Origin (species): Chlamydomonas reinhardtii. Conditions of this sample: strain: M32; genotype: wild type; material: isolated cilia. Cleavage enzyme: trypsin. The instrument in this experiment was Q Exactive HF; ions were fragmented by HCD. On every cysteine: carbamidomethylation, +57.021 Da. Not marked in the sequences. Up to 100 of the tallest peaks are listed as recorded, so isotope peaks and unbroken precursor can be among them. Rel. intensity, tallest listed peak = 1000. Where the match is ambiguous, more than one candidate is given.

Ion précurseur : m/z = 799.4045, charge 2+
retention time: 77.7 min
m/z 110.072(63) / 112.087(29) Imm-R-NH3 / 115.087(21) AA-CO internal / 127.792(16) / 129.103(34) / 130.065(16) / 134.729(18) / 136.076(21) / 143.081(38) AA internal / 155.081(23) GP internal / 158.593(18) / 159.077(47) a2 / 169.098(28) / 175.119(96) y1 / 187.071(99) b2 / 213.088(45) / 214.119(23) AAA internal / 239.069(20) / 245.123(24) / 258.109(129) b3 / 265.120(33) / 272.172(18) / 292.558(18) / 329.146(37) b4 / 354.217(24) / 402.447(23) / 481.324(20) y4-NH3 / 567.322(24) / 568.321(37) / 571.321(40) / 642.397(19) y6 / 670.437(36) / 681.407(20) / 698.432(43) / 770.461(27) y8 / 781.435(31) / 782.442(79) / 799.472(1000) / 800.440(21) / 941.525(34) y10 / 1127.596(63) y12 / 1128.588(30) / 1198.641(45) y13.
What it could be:
1. DAAAAAGEGNGASGPLLR - 0.99
Chemical formula: C65H108N22O25; Monoisotopic mass: 1596.7856 Da; Mass error: +5.5 ppm; Cleavages seen: 9 of 17; From protein: PAS domain-containing protein (CHLRE_08g362100v5, A0A2K3DGM5); Protein positions: 2348-2365; Residues whose order the peaks leave open: D1-A2, G7-E8, G9-N10, G11-A12, S13-L17